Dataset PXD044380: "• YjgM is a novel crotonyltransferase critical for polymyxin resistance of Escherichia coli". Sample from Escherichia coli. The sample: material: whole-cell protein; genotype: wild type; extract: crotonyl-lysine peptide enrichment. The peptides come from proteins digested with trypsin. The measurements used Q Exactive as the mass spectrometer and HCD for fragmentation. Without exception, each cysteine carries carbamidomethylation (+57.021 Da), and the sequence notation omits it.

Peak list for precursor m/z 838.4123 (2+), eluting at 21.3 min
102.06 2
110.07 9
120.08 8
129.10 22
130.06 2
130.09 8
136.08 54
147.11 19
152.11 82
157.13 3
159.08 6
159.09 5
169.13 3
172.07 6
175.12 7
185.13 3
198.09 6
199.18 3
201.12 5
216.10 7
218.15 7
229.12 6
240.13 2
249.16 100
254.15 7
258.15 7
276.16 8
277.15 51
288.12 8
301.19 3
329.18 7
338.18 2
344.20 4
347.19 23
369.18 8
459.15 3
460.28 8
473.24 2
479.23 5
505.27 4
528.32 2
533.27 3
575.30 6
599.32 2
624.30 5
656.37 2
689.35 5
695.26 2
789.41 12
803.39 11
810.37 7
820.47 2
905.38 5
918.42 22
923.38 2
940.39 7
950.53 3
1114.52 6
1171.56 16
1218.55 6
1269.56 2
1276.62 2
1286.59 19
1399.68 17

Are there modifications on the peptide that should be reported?
Yes, namely crotonylation on K6.

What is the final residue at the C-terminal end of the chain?
The residue is lysine (K).

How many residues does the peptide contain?
14 amino acid residues.

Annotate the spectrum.
147.11: y1, 276.16: y2, 347.19: y3, 460.28: y4, 575.30: y5, 689.35: y6, 803.39: y7, 918.42: y8, 1114.52: y9, 1171.56: y10, 1286.59: y11, 1399.68: y12, 277.15: b2, 505.27: b4, 129.10: y1-H2O, 130.09: y1-NH3, 258.15: y2-H2O, 329.18: y3-H2O, 1269.56: y11-NH3, 249.16: a2, 157.13: internal-IA-CO, 185.13: internal-IA, 201.12: internal-LD-CO, 229.12: internal-LD, 254.15: internal-GK(+68.03), 369.18: internal-DGK(+68.03), 459.15: internal-DNND, 102.06: imm E, 136.08: imm Y

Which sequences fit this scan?
1) YILDGK(+68.03)DNNDIAEK: 99%

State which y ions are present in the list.
y1, y2, y3, y4, y5, y6, y7, y8, y9, y10, y11 and y12.

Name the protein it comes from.
DNA-binding transcriptional activator EvgA (evgA, P0ACZ6), residues 154 to 167.